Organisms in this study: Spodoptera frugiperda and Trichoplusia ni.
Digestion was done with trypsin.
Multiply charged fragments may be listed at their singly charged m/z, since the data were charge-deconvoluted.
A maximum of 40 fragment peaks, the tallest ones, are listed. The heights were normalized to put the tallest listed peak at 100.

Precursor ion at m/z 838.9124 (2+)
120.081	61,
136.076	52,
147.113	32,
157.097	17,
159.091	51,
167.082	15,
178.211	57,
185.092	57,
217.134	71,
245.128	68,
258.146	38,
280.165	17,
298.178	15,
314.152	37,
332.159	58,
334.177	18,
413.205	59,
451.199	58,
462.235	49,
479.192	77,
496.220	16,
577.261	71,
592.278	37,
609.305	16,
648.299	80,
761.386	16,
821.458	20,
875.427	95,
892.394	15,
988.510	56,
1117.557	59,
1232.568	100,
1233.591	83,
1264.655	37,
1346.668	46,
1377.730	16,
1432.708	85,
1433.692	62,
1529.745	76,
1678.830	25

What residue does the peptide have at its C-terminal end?
Lysine, i.e. K.

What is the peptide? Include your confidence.
1) FPSIDELNLADWEK: secure, 99%

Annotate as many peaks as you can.
immonium F (120.081) | y1 (147.113) | int PS-CO (157.097) | immonium W (159.091) | int PS-H2O (167.082) | int PS (185.092) | a2 (217.134) | b2 (245.128) | y2-H2O (258.146) | int PSI-H2O (280.165) | int PSI (298.178) | b3-H2O (314.152) | b3 (332.159) | int PSID (413.205) | y3 (462.235) | y4 (577.261) | y5 (648.299) | y6 (761.386) | y7 (875.427) | y8 (988.510) | y9 (1117.557) | y10 (1232.568) | y12 (1432.708) | y13 (1529.745)

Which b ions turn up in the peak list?
b2 and b3.

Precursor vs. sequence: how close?
The calculated value is m/z 838.9120, and the resulting error is +0.5 ppm.

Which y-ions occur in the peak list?
y1, y3, y4, y5, y6, y7, y8, y9, y10, y12 and y13.